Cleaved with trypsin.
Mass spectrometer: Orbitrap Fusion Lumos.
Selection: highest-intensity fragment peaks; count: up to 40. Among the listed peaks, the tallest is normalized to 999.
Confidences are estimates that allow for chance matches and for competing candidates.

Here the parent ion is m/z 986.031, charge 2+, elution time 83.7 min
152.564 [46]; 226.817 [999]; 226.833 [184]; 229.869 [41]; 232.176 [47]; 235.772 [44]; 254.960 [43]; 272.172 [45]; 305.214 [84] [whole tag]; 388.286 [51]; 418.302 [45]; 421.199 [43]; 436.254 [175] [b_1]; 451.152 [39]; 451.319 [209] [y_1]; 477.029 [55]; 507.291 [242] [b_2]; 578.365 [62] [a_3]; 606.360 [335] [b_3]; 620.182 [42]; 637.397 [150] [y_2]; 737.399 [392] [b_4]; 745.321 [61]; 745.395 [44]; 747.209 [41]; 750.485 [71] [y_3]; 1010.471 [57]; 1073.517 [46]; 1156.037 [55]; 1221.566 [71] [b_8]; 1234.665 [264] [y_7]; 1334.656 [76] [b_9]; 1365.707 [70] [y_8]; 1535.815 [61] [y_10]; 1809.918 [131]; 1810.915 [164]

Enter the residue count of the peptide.
Its length is 11 residues.

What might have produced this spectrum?
[TMTpro]-MAVMPEEELWK[TMTpro] (confident, 99%)

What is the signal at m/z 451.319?
The signal at m/z 451.319 corresponds to y_1, namely the last residue (K), charge 1+.